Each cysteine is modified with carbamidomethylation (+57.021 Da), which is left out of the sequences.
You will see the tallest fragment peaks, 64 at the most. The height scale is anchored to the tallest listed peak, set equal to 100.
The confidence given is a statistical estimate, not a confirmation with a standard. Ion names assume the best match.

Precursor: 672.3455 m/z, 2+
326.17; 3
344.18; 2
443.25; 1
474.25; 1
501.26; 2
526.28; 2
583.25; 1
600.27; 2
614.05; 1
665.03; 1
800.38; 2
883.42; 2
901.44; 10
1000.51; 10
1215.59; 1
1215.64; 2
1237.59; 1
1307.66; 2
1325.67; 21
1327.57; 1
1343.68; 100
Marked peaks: {"1343.68": "precursor", "1000.51": "y9", "901.44": "y8", "326.17": "b2-H2O", "800.38": "y7", "600.27": "y5", "344.18": "b2", "883.42": "y8-H2O", "526.28": "b4-H2O", "583.25": "y5-NH3", "443.25": "b3"}
Proposed peptide: EK(+86.04)VTSLSDNHK
Confidence: 40%

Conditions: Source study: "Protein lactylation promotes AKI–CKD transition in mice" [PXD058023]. The sample comes from Mus musculus. Conditions of this sample: material: kidney. enzyme=trypsin. Measurements were performed with timsTOF Pro as the instrument. Peaks come from MaxQuant's processed lists, in which most multiply charged fragments are given as 1+.